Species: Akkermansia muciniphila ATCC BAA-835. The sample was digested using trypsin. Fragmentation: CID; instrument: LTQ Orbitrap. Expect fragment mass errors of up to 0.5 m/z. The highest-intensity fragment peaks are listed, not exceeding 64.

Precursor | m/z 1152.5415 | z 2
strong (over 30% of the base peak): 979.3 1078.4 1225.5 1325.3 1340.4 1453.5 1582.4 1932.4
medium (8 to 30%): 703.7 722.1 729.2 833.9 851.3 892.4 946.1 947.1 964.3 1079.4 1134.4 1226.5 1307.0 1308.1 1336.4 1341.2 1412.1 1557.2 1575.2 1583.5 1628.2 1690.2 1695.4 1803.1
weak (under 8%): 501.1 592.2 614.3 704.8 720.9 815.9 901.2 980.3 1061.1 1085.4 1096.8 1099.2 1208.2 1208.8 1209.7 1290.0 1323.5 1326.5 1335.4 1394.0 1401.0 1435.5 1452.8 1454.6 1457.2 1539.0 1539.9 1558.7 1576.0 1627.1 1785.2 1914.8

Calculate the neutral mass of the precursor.
(m/z − 1.00728) × 2 = 2303.068 Da.

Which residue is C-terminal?
K = lysine.

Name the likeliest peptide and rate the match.
SYDENIELDFVSYDIEQPK
Conf.: 90%

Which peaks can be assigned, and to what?
501.1 y4
592.2 b5-NH3
614.3 y5
722.1 b6
729.2 y6
833.9 b7-NH3
851.3 b7
892.4 y7
946.1 b8-H2O
947.1 b8-H2O M+1
964.3 b8
979.3 y8
980.3 y8 M+1
1061.1 b9-H2O
1078.4 y9
1225.5 y10
1323.5 y11-NH3
1325.3 b11
1326.5 b11 M+1
1340.4 y11
1341.2 y11 M+1
1435.5 y12-H2O
1453.5 y12
1454.6 y12 M+1
1582.4 y13
1583.5 y13 M+1
1695.4 y14
1914.8 b16-H2O
1932.4 b16